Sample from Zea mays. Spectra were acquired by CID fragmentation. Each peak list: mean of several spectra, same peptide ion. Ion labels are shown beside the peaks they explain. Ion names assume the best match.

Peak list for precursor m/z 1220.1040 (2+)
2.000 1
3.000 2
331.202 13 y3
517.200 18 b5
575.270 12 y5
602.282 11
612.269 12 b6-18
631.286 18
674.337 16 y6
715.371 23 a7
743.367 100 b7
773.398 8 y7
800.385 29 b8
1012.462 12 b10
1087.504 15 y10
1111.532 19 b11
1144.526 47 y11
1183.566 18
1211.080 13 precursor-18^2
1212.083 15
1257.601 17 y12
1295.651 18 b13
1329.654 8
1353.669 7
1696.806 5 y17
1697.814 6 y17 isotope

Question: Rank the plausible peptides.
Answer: IGEGC[Carbamidomethyl]LIGPDVAIGPGC[Carbamidomethyl]VVEDGVR
Probability: 0.99

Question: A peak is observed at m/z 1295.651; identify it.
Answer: m/z 1295.651 is due to b13, that is, the first 13 residues (IGEGCLIGPDVAI), charge 1+.

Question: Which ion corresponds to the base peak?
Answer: At m/z 743.367: b7, corresponding to the first 7 residues (IGEGCLI), charge 1+.

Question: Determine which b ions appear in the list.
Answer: b5, b7, b8, b10, b11 and b13.

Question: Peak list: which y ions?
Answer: y3, y5, y6, y7, y10, y11, y12 and y17.